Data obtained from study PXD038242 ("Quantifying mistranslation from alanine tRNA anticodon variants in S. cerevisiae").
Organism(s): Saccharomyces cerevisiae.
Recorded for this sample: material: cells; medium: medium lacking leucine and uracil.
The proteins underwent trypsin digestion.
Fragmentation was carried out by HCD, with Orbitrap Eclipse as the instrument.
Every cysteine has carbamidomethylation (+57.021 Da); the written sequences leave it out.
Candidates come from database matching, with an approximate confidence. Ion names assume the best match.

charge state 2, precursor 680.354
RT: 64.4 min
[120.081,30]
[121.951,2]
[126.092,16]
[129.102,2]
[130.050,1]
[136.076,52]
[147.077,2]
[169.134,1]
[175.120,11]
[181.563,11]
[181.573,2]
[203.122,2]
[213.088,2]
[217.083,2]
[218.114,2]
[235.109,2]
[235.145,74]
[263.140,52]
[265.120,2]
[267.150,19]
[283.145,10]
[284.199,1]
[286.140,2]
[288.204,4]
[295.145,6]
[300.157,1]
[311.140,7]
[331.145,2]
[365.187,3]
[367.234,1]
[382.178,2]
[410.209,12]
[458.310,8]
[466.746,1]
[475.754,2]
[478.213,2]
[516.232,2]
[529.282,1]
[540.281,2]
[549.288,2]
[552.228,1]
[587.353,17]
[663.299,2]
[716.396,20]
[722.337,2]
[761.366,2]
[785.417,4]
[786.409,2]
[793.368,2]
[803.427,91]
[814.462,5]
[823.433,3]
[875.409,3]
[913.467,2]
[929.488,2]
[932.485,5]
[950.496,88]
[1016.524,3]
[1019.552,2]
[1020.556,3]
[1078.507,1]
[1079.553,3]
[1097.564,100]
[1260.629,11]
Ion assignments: 175.12 = y1+ +R, 288.20 = y2+ +L, 458.31 = y3+ +K[Acetyl], 587.35 = y4+ +E, 716.40 = y5+ +E, 803.43 = y6+ +S, 950.50 = y7+ +F, 475.75 = y7++, 1097.56 = y8+ +F, 549.29 = y8++, 1260.63 = y9+ +Y, 263.14 = b2+ +VY, 410.21 = b3+ +F, 785.42 = y6-H2O+, 786.41 = y6-NH3+, 932.49 = y7-H2O+, 466.75 = y7-H2O++, 1079.55 = y8-H2O+, 540.28 = y8-H2O++, 235.15 = a2+, 217.08 = SE internal, 235.11 = FS internal, 267.15 = FF-CO internal, 283.15 = YF-CO internal, 284.20 = K[Acetyl]L internal, 295.15 = FF internal, 300.16 = EK[Acetyl] internal, 311.14 = YF internal, 382.18 = FFS internal, 516.23 = SEEK[Acetyl] internal, 120.08 = F immonium, 126.09 = K(ac)-NH3 immonium, 136.08 = Y immonium
Candidate sequences:
- VYFFSEEK[Acetyl]LR	0.99
Molecular formula: C65H94N14O18 | Monoisotopic mass: 1358.6871 Da | Matched intensity: 90% | Cleavages seen: 9 of 9 | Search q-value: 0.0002 | Protein match: tRNA(Thr) (cytosine(32)-N(3))-methyltransferase (ABP140, Q08641) | Protein positions: 577-586 | Organism: Saccharomyces cerevisiae | Observed mass: 1358.693 Da